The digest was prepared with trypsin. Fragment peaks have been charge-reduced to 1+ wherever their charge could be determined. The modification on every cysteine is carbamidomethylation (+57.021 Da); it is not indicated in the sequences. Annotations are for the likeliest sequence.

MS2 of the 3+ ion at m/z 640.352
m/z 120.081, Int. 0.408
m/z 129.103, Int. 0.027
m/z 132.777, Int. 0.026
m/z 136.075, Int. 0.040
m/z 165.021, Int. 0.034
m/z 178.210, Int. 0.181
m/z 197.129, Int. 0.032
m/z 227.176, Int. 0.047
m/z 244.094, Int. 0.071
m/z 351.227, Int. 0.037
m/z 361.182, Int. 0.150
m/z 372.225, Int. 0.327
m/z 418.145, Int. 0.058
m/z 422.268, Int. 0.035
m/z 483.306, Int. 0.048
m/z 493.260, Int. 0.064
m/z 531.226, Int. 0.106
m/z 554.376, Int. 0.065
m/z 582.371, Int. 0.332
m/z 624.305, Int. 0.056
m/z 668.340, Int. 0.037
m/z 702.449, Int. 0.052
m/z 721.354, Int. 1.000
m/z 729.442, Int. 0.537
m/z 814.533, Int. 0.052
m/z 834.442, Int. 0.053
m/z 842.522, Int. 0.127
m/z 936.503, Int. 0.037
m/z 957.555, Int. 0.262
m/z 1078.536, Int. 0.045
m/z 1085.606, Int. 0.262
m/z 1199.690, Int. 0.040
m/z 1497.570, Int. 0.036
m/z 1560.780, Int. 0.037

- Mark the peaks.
  493.260	y5
624.305	y6 +M
721.354	y7 +P
361.182	y7 2+
834.442	y8 +L
483.306	b5
582.371	b6 +V
729.442	b7 +F
842.522	b8 +L
957.555	b9 +D
1085.606	b10 +Q
129.103	y1-H2O
554.376	a6
814.533	a8
244.094	int. DQ
120.081	imm. F

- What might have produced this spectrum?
  LRGGVVFLDQLPMTSTGK
P(correct): 0.99

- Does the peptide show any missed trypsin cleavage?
  Missed sites: 1, after R2.

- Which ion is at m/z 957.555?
  The ion observed at m/z 957.555 is b9. It represents the first 9 residues (LRGGVVFLD), charge 1+.

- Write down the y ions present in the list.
  y5, y6, y7 and y8.